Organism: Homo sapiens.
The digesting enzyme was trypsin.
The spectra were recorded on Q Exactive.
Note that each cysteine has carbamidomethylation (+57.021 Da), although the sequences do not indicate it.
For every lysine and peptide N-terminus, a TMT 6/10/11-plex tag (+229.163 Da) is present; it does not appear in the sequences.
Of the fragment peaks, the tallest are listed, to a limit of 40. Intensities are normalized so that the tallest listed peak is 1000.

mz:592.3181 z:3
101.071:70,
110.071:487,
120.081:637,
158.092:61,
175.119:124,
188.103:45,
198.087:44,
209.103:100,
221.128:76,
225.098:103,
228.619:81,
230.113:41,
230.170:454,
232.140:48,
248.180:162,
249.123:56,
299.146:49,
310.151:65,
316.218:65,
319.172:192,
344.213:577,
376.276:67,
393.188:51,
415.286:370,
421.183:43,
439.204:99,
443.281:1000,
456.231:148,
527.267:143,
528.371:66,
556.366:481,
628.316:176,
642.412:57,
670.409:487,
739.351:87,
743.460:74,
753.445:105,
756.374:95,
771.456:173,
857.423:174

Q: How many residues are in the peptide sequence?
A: Number of residues: 14.

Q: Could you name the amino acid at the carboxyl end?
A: That is arginine (R).

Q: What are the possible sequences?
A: NVINTFTQTAHSGR (almost certain, 99%)

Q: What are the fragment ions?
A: immonium Q at 101.071; immonium H at 110.071; immonium F at 120.081; y(1)-NH3 at 158.092; y(1) at 175.119; internal AH at 209.103; internal TF-CO at 221.128; internal HS at 225.098; y(4)++ at 228.619; internal TQ at 230.113; whole tag at 230.170; y(2) at 232.140; internal TF at 249.123; internal TAH at 310.151; a(1) at 316.218; y(3) at 319.172; b(1) at 344.213; a(2) at 415.286; y(4)-NH3 at 439.204; b(2) at 443.281; y(4) at 456.231; y(5) at 527.267; a(3) at 528.371; b(3) at 556.366; y(6) at 628.316; a(4) at 642.412; b(4) at 670.409; y(7)-NH3 at 739.351; a(5) at 743.460; b(5)-H2O at 753.445; y(7) at 756.374; b(5) at 771.456; y(8) at 857.423

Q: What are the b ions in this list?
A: b1, b2, b3, b4 and b5.

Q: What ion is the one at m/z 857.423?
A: The annotation at m/z 857.423 is y(8), which stands for the last 8 residues (TQTAHSGR), charge 1+.

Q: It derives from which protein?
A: NADPH:adrenodoxin oxidoreductase, mitochondrial (FDXR, P22570), residues 91 to 104.

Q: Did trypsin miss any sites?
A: No, none.